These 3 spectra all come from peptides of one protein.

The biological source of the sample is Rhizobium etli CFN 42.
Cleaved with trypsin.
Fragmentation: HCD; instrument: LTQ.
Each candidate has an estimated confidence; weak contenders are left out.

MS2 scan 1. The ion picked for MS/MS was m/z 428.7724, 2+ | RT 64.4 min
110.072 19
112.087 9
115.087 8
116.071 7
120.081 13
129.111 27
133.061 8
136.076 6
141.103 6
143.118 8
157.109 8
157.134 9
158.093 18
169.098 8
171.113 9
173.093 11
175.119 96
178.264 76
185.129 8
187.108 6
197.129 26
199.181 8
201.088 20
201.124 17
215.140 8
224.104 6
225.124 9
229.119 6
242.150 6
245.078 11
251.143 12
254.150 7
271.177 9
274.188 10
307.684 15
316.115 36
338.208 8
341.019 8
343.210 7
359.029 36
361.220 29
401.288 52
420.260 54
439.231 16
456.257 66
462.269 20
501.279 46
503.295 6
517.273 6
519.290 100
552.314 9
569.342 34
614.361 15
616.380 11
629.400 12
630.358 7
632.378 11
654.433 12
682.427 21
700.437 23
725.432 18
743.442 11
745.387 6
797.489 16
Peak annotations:
y_1+ +R: 175.119
y_3+ +LL: 401.288
y_5+ +LD: 629.400
y_6+ +A: 700.437
b_4+: 456.257
b_5+ +L: 569.342
b_6+ +L: 682.427
y_1-H2O+: 157.109
y_1-NH3+: 158.093
y_2-NH3+: 271.177
b_4-NH3+: 439.231
b_5-NH3+: 552.314
a_6+: 654.433
prec-NH3++: 420.260
imm R-NH3: 112.087
First choice: RALDLLR
Assignment confidence: 0.99

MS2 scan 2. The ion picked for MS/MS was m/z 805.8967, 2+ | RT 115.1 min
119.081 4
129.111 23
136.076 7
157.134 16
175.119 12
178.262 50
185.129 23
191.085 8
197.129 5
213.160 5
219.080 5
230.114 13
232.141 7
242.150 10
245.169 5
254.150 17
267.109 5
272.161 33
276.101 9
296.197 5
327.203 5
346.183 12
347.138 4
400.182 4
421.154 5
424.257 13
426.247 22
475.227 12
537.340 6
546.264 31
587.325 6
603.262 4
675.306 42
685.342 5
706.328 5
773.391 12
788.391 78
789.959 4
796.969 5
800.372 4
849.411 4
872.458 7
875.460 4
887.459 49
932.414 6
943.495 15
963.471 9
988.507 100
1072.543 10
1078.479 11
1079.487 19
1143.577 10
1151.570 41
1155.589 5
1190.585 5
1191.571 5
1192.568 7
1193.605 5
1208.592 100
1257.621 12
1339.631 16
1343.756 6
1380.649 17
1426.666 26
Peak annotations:
y_1+ +R: 175.119
y_2+ +G: 232.141
y_3+ +N: 346.183
y_4+ +E: 475.227
y_5+ +A: 546.264
y_6+ +E: 675.306
y_7+ +L: 788.391
y_8+ +V: 887.459
y_9+ +T: 988.507
y_10+ +Y: 1151.570
y_11+ +G: 1208.592
y_12+ +M: 1339.631
y_13+ +S: 1426.666
b_2+ +LA: 185.129
b_3+ +S: 272.161
y_11-H2O+: 1190.585
y_11-NH3+: 1191.571
b_3-H2O+: 254.150
b_7-H2O+: 706.328
a_2+: 157.134
internal SM-CO: 191.085
internal VL: 213.160
internal SM: 219.080
internal SMG: 276.101
internal ASMG: 347.138
imm Y: 136.076
y_11-NH3+ isotope: 1192.568
First choice: LASMGYTVLEAENGR
Assignment confidence: 0.99

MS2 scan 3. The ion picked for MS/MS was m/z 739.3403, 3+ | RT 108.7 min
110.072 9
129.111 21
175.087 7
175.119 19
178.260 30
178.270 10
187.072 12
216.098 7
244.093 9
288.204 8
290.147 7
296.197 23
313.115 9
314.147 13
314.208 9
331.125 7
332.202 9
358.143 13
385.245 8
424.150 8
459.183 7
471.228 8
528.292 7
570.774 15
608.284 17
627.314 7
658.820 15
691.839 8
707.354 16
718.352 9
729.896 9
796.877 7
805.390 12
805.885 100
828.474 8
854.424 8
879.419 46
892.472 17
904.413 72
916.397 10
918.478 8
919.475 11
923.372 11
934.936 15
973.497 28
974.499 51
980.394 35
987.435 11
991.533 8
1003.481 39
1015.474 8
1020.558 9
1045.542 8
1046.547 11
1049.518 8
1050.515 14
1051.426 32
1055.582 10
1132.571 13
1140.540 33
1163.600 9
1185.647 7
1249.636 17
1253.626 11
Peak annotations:
y_1+ +R: 175.119
y_7+: 718.352
y_9+ +GE: 904.413
y_10+ +V: 1003.481
y_11+ +H: 1140.540
y_11++: 570.774
y_12+ +L: 1253.626
y_12++: 627.314
y_13++ +E: 691.839
y_15++ +PM: 805.885
y_16++ +F: 879.419
y_19++ +GSQ: 1015.474
b_2+ +AD: 187.072
b_3+ +G: 244.093
b_4+ +S: 331.125
b_5+ +Q: 459.183
y_15-H2O++: 796.877
y_17-NH3++: 934.936
b_4-H2O+: 313.115
a_3+: 216.098
internal PME: 358.143
internal PMEL: 471.228
internal PMELH: 608.284
internal PMELHV: 707.354
imm H: 110.072
First choice: ADGSQFPMELHVGEATANGER
Assignment confidence: 0.99

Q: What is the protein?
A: Sensor protein FixL (fixL, Q2JYD8).

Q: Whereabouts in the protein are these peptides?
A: ADGSQFPMELHVGEATANGER (205-225), LASMGYTVLEAENGR (523-537), RALDLLR (538-544).

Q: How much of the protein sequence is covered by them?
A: Together they cover 43 out of 623 residues (7%).